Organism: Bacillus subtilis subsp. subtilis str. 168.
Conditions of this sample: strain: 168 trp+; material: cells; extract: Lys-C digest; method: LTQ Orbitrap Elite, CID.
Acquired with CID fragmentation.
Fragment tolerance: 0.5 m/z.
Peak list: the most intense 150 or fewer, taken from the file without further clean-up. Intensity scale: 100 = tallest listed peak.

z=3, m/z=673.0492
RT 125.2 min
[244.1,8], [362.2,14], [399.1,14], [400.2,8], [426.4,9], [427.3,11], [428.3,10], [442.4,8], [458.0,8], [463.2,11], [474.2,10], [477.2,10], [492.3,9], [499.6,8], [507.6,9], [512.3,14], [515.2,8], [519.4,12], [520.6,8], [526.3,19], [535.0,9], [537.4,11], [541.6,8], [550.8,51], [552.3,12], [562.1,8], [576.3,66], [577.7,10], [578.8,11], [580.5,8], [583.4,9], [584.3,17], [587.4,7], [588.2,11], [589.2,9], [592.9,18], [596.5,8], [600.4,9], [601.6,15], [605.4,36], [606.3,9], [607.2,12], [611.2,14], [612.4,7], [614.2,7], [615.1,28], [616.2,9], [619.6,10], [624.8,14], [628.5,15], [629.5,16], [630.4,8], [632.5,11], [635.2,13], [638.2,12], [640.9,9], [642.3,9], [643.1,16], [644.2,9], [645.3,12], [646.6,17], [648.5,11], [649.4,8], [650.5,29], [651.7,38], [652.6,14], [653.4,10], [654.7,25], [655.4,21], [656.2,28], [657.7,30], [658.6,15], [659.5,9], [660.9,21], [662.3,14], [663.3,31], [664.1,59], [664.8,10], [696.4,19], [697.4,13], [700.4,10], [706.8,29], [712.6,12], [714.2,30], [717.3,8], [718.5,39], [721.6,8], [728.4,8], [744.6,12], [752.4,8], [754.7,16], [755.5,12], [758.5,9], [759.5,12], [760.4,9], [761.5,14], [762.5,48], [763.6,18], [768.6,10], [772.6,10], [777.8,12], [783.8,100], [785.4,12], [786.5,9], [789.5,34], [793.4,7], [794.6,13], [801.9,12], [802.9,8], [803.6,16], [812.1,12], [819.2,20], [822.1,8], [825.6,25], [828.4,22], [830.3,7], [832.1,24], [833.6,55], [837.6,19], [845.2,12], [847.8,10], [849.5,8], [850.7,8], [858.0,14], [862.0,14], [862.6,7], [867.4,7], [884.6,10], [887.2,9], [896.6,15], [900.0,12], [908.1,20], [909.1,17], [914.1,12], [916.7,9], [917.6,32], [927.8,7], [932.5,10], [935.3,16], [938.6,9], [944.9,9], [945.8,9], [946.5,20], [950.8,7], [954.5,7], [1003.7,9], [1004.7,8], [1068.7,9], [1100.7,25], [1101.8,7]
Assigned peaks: y4 = 362.2 | y5 +T = 463.2 | y6 +I = 576.3 | y8 +SV = 762.5 | y9 +A = 833.6 | y10 +V = 932.5 | y11 +A = 1003.7 | y12 +P = 1100.7 | y12 2+ = 550.8 | y13 2+ +Q = 615.1 | y14 2+ +A = 650.5 | y17 2+ +YLL = 845.2 | b4 = 492.3 | b5 +L = 605.4 | b6 +L = 718.5 | b7 +A = 789.5 | b8 +Q = 917.6 | b11 2+ +PAV = 592.9 | b12 2+ +A = 628.5 | b14 2+ +SV = 721.6 | b5-H2O = 587.4 | b5 isotope = 606.3 | y12 isotope = 1101.8
Potential peptides:
1) SLQYLLAQPAVASVITGASK (confidence 0.99)
Formula: C91H153N23O28
Monoisotopic mass: 2016.1255 Da
Explained intensity: 25%
Backbone bonds with an ion: 13 of 19
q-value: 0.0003
Residues whose order the peaks leave open: S1-Q3, S13-V14, G17-K20